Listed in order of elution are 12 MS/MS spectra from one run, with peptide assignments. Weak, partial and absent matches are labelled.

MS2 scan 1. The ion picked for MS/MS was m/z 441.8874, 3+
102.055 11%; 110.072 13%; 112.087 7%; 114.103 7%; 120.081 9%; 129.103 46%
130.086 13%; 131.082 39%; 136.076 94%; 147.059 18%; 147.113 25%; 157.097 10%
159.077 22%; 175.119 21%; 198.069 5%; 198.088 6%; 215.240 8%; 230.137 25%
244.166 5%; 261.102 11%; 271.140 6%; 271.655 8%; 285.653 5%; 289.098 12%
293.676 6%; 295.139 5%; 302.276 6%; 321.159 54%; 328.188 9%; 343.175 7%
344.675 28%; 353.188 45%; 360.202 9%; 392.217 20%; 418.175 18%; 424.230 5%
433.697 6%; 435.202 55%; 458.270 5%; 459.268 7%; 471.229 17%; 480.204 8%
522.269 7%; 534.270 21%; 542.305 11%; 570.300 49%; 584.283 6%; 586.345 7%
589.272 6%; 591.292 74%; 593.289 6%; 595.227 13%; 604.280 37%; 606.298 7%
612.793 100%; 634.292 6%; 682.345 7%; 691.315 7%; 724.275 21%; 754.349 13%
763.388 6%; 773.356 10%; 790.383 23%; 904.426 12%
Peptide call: VGREQYGVNC(+71.04)K (90%)
Fragment annotation:
102.06 → E immonium
112.09 → R-NH3 immonium
129.10 → a2
130.09 → y1-NH3
136.08 → Y immonium
147.11 → y1
157.10 → b2
261.10 → internal NC(+71.04)-CO
271.14 → internal GVN
285.65 → b5++
289.10 → internal NC(+71.04)
321.16 → y2
343.18 → internal GRE
418.18 → y3-NH3
424.23 → b4-H2O
435.20 → y3
471.23 → internal GREQ
534.27 → y4
542.31 → a5
570.30 → b5
584.28 → y9++
589.27 → b10++
591.29 → y5
604.28 → y10-NH3++
612.79 → y10++
754.35 → y6
773.36 → b7-NH3
790.38 → b7

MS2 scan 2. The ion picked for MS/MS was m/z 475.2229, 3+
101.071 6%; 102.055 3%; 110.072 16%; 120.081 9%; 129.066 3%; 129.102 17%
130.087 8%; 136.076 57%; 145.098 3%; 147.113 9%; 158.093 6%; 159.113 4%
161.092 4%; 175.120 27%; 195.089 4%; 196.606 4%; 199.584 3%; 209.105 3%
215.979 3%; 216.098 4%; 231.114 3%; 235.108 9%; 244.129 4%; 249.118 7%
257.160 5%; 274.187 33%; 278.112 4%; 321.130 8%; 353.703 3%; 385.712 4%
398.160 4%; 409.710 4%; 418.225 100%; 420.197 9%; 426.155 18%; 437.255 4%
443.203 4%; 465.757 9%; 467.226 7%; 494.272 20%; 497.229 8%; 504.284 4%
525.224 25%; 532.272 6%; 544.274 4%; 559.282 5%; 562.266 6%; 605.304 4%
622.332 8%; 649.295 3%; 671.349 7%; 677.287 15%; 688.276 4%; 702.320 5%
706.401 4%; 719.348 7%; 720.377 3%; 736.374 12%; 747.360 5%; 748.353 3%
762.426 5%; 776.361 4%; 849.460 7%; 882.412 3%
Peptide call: HGGC(+71.04)VYNQGYVR (70%); else none of these (30%)
Fragment annotation:
101.07 → Q immonium
110.07 → H immonium
136.08 → Y immonium
158.09 → y1-NH3
175.12 → y1
195.09 → b2
257.16 → y2-NH3
274.19 → y2
278.11 → internal YN
398.16 → a4
426.16 → b4
437.26 → y3
494.27 → y4
497.23 → a5
525.22 → b5
605.30 → y5-NH3
622.33 → y5
719.35 → y6-NH3
736.37 → y6
882.41 → y7-NH3

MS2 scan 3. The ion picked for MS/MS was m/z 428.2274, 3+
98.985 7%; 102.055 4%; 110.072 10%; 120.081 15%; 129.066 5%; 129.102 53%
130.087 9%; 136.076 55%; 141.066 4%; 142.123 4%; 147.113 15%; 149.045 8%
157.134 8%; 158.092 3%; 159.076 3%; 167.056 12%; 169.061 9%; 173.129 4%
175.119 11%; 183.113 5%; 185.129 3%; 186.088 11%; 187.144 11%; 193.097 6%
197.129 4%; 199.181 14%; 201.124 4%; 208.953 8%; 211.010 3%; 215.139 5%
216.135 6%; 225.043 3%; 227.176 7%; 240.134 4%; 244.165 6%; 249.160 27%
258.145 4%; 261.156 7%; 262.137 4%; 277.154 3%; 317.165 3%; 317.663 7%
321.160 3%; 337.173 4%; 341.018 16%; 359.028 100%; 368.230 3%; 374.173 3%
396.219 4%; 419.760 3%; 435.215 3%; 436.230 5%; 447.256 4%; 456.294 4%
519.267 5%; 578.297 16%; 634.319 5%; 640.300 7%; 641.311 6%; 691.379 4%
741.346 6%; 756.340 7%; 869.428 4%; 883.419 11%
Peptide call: GQLLLDYGHHK at M+2 (40%); else GQ(+0.98)LLLDYGHHK at M+1 (5%); else none of these (55%)
Fragment annotation under the best match:
110.07 → H immonium
129.10 → y1-H2O
130.09 → y1-NH3
136.08 → Y immonium
147.11 → y1
158.09 → a2
169.06 → b2-NH3
186.09 → b2
321.16 → y5++
435.22 → y7++
641.31 → y5
756.34 → y6
869.43 → y7

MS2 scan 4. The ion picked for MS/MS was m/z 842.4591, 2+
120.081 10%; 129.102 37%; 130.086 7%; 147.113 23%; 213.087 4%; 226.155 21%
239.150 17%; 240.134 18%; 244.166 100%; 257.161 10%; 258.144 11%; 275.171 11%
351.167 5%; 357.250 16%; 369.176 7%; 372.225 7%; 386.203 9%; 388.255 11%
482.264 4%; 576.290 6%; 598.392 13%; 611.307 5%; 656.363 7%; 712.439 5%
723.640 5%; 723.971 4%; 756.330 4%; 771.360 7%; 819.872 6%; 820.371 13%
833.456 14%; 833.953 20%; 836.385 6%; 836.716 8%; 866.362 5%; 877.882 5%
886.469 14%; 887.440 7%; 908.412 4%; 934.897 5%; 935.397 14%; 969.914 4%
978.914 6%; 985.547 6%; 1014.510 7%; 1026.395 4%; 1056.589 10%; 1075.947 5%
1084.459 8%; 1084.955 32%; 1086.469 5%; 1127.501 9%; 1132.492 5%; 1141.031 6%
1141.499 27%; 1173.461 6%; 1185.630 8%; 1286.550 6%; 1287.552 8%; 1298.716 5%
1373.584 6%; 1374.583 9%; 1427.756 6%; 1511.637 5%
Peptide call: QKELEAVC(+71.04)NPIIQK (75%); else none of these (25%)
Fragment annotation:
129.10 → y1-H2O
130.09 → y1-NH3
147.11 → y1
239.15 → b2-H2O
240.13 → b2-NH3
257.16 → b2
258.14 → y2-NH3
275.17 → y2
369.18 → b3-NH3
386.20 → b3
388.26 → y3
482.26 → b4-NH3
598.39 → y5
611.31 → b5-NH3
712.44 → y6
833.46 → prec-H2O++
833.95 → prec-NH3++
985.55 → y8
1056.59 → y9
1185.63 → y10
1298.72 → y11
1427.76 → y12

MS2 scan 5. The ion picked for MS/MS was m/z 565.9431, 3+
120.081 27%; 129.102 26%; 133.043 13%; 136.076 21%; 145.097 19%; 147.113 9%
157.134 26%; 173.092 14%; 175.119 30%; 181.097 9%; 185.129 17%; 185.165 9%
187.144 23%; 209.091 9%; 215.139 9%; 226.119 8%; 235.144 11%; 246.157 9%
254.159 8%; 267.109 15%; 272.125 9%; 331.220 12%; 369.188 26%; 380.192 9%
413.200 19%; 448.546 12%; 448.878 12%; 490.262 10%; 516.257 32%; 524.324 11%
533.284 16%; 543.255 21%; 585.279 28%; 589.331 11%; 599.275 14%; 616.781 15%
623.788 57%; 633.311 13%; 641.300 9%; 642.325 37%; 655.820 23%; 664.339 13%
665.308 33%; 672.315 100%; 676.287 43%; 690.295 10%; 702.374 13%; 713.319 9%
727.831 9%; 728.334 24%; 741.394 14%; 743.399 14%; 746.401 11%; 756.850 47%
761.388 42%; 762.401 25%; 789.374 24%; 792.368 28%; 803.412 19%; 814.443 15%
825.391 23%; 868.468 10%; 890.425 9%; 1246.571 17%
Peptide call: HELYVVEPSGVM(+15.99)YR at M+1 (90%)
Fragment annotation:
136.08 → Y immonium
175.12 → y1
267.11 → b2
380.19 → b3
413.20 → y7++
543.26 → b4
641.30 → y5
642.33 → b5
664.34 → y6-CH4SO
728.33 → y6
741.39 → b6
761.39 → y7-CH4SO
825.39 → y7

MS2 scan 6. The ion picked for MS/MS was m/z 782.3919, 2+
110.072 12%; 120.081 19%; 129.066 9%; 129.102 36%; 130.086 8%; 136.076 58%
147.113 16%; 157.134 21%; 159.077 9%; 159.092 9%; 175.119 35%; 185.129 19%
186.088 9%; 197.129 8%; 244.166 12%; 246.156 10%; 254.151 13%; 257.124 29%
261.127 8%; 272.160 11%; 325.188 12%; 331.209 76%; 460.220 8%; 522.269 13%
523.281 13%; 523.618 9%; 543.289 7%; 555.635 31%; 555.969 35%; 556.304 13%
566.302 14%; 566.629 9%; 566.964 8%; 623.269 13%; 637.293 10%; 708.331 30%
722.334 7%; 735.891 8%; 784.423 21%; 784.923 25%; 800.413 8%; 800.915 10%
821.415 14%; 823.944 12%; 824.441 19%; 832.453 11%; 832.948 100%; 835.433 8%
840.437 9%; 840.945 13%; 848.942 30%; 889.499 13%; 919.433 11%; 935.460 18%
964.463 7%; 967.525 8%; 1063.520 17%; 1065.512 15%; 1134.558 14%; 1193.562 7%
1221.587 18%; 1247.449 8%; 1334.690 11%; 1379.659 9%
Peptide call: AGQLQTELVSMEEK at M+1 (90%)
Fragment annotation:
129.07 → b2
129.10 → y1-H2O
130.09 → y1-NH3
147.11 → y1
257.12 → b3
623.27 → y5
722.33 → y6
835.43 → y7
964.46 → y8
1065.51 → y9
1193.56 → y10

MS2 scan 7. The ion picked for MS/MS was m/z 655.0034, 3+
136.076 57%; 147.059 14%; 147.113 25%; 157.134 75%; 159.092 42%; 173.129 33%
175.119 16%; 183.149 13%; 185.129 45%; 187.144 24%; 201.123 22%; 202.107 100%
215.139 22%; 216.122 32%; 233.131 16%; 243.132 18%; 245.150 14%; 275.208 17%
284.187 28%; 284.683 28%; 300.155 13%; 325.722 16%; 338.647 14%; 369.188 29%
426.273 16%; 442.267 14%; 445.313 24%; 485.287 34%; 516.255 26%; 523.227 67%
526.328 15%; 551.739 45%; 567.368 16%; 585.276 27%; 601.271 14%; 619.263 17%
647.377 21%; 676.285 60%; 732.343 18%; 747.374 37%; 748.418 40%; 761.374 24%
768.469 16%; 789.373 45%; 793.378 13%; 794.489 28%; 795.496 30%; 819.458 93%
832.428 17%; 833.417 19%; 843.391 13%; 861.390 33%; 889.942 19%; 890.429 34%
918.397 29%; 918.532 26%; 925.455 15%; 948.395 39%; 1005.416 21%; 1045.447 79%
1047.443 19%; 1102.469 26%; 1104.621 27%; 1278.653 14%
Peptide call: LADGLGGTC(+71.04)WVATSDGLKK (75%); else none of these (25%)
Fragment annotation:
147.11 → y1
157.13 → a2
159.09 → W immonium
185.13 → b2
275.21 → y2
300.16 → b3
445.31 → y4
647.38 → y6
747.37 → y14++
748.42 → y7
819.46 → y8
832.43 → y16++
889.94 → y17++
918.53 → y9
925.46 → y18++
1278.65 → y11

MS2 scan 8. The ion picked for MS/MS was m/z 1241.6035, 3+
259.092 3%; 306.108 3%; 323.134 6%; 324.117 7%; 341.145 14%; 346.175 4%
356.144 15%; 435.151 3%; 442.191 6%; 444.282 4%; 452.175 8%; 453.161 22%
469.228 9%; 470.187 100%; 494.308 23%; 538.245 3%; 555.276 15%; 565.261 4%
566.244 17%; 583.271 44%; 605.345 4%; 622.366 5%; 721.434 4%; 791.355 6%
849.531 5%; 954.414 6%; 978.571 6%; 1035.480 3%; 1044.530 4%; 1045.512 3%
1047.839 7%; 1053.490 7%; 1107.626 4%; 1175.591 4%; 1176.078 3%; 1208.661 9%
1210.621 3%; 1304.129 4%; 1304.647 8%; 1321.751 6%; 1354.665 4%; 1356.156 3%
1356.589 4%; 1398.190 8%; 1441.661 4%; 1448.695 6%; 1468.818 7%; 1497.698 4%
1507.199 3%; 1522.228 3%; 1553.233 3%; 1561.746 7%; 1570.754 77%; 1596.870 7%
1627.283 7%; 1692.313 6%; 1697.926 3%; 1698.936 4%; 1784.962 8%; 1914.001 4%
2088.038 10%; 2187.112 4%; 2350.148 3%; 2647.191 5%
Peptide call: NPEEIPFTSTGAEYVC(+71.04)ESTGAFLTEEKVQPHLK (90%)
Fragment annotation:
259.09 → internal EE
323.13 → b3-H2O
324.12 → b3-NH3
341.15 → b3
346.18 → internal PFT
356.14 → internal PEE
442.19 → a4
452.18 → b4-H2O
453.16 → b4-NH3
469.23 → internal PEEI
470.19 → b4
494.31 → y4
555.28 → a5
565.26 → b5-H2O
566.24 → b5-NH3
583.27 → b5
605.35 → y5-NH3
622.37 → y5
721.43 → y6
849.53 → y7
978.57 → y8
1044.53 → y18++
1107.63 → y9
1175.59 → y20++
1208.66 → y10
1304.13 → y23++
1321.75 → y11
1354.67 → y24++
1356.59 → b13-NH3
1398.19 → y25++
1448.70 → y26++
1468.82 → y12
1522.23 → y27++
1561.75 → y28-H2O++
1570.75 → y28++
1596.87 → y14
1627.28 → y29++
1697.93 → y15
1698.94 → y15 isotope
1784.96 → y16
1914.00 → y17
2088.04 → y18
2187.11 → y19
2350.15 → y20

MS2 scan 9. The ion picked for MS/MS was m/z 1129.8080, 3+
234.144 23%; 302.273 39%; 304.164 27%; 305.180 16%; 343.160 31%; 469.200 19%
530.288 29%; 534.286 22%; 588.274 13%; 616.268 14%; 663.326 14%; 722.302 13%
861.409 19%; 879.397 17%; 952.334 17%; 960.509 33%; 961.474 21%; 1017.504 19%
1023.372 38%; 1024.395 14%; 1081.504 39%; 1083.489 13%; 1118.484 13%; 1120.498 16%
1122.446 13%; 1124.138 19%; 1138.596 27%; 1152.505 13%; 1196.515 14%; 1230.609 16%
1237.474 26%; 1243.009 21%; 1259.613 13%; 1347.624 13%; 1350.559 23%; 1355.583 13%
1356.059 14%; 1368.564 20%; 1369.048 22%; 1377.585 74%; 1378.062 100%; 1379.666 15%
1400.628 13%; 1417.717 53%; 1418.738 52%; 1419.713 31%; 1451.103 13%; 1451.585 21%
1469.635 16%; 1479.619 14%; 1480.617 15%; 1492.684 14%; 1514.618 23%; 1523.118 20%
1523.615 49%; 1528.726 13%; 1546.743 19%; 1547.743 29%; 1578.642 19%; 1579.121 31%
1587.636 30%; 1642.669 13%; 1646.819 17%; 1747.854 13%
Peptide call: none found

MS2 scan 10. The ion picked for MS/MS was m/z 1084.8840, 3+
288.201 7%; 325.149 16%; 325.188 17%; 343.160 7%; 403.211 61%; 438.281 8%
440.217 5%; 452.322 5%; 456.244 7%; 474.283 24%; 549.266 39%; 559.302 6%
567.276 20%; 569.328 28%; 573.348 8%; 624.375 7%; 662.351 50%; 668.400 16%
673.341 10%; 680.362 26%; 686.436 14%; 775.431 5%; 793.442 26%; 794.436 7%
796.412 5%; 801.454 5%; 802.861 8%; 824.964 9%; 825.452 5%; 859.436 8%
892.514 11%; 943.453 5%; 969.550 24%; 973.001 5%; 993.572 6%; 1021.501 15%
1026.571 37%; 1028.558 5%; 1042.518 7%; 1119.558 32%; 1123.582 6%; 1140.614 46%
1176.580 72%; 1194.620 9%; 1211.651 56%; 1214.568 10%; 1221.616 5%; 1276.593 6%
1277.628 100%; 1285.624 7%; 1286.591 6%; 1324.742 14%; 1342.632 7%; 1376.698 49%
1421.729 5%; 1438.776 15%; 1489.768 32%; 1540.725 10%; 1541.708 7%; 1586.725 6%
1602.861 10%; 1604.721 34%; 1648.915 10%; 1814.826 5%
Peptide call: KPLIGDGDM(+15.99)VGDAGFDPLNLANGPADLVWLR (99%)
Fragment annotation:
288.20 → y2
325.19 → internal PLN
343.16 → internal IGDG
452.32 → b4
474.28 → y3
573.35 → y4
624.38 → b6
686.44 → y5
796.41 → b8
801.45 → y6
802.86 → b16++
824.96 → y15++
943.45 → b9
969.55 → y8
1021.50 → b20++
1026.57 → y9
1042.52 → b10
1123.58 → y10-NH3
1140.61 → y10
1194.62 → y11-NH3
1211.65 → y11
1214.57 → b12
1221.62 → b13-CH4SO
1277.63 → y24-H2O++
1285.62 → b13
1324.74 → y12
1342.63 → b14
1421.73 → y13-NH3
1438.78 → y13
1540.73 → b16-CH4SO
1586.73 → b16-H2O
1604.72 → b16
1648.92 → y15

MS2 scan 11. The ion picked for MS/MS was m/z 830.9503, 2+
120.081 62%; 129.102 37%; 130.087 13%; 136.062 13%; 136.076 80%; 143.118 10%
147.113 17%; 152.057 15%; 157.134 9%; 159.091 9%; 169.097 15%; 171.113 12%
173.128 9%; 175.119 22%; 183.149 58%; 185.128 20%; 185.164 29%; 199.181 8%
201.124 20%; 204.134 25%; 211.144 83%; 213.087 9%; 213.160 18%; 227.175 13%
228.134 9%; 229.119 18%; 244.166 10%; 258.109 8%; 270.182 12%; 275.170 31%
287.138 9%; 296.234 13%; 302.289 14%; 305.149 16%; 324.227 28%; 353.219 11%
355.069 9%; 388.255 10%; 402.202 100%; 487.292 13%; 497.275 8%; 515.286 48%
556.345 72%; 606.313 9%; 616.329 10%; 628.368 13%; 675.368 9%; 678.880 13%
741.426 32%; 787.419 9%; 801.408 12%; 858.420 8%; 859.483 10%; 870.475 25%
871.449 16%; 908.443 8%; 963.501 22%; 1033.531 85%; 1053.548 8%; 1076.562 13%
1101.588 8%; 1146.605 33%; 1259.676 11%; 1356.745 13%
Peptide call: (+27.99)-LYPLIYEGQPALAGK (85%); else none of these (15%)
Fragment annotation:
129.10 → y1-H2O
130.09 → y1-NH3
136.08 → Y immonium
147.11 → y1
157.13 → internal AL-CO
169.10 → internal PA
183.15 → internal PL-CO
185.13 → internal AL
199.18 → internal LI-CO
204.13 → y2
211.14 → internal PL
227.18 → internal LI
275.17 → y3
287.14 → b2-H2O
305.15 → b2
324.23 → internal PLI
353.22 → internal PALA
388.26 → y4
402.20 → b3
487.29 → a4
497.28 → b4-H2O
515.29 → b4
556.35 → y6
616.33 → internal PLIYE
628.37 → b5
678.88 → y13++
741.43 → y8
870.48 → y9
1033.53 → y10
1146.61 → y11
1356.75 → y13

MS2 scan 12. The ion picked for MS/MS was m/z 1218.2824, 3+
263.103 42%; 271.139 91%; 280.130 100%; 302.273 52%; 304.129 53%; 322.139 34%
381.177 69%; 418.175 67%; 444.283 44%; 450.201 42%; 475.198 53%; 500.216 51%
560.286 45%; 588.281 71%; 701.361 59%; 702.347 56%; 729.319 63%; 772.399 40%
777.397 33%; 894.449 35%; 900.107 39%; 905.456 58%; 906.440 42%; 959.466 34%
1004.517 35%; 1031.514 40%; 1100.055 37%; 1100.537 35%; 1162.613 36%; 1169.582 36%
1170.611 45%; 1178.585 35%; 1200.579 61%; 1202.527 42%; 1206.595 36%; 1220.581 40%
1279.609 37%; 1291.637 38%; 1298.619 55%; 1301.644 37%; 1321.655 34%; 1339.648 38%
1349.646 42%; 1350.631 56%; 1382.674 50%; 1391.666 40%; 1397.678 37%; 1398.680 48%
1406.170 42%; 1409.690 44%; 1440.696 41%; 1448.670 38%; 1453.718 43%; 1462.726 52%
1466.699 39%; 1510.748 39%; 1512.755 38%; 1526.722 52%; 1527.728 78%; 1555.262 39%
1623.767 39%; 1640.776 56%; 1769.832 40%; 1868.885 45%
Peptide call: AAQM(+15.99)GILALMVHEELNNKPYVINDLVGASYTFN at M+1 (85%); else none of these (15%)
Fragment annotation:
263.10 → y2-NH3
271.14 → b3
280.13 → y2
304.13 → internal ASY-H2O
322.14 → internal ASY
381.18 → y3
418.18 → b4
475.20 → b5
560.29 → a6
588.28 → b6
701.36 → b7
702.35 → internal PYVIND
772.40 → b8
1200.58 → y21++
1440.70 → y25++
1510.75 → b14

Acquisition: The sample was taken from Ectocarpus siliculosus. The sample was digested using trypsin. Instrument and fragmentation method: Q Exactive HF-X, HCD.